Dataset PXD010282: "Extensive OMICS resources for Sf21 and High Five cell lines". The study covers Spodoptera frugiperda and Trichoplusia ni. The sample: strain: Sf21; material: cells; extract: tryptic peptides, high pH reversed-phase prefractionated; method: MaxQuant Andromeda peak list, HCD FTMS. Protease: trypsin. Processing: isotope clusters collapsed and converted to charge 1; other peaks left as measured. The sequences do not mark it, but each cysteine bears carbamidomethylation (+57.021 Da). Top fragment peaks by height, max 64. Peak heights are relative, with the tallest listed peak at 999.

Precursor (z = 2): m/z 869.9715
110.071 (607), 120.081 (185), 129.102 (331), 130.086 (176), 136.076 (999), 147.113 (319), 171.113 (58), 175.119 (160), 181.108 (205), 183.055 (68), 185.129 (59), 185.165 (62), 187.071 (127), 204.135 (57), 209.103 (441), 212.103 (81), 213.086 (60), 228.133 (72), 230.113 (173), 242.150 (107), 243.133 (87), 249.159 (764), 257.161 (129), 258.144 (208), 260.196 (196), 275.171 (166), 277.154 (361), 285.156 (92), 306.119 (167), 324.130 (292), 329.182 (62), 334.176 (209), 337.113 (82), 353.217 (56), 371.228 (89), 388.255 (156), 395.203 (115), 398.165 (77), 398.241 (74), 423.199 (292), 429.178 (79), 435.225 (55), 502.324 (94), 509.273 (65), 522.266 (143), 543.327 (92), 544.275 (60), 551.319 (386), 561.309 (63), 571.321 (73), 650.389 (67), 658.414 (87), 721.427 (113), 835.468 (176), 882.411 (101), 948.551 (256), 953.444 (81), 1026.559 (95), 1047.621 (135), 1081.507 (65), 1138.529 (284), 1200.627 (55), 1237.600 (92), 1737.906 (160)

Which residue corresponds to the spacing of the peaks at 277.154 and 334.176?
The peaks are 57.022 apart, matching glycine (G) with residue mass 57.021.

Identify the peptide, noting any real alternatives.
YLGETQVLNAVYLQK [99%]

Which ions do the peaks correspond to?
  147.11 y1
  275.17 y2
  388.26 y3
  551.32 y4
  650.39 y5
  721.43 y6
  835.47 y7
  948.55 y8
  1047.62 y9
  277.15 b2
  334.18 b3
  129.10 y1-H2O
  130.09 y1-NH3
  257.16 y2-H2O
  258.14 y2-NH3
  371.23 y3-NH3
  249.16 a2
  171.11 internal-LG
  187.07 internal-GE
  212.10 internal-TQ-H2O
  228.13 internal-QV
  230.11 internal-TQ
  242.15 internal-LQ
  285.16 internal-NAV
  329.18 internal-TQV
  398.24 internal-VLNA
  136.08 immonium Y

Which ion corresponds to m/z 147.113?
The signal at m/z 147.113 corresponds to y1, namely the last residue (K), charge 1+.

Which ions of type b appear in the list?
b2 and b3.

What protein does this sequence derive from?
SFRICE_012399 (LOC118273402, A0A2H1WWZ0, Spodoptera frugiperda), residues 401 to 415; it is shared, with other genes numbering 1.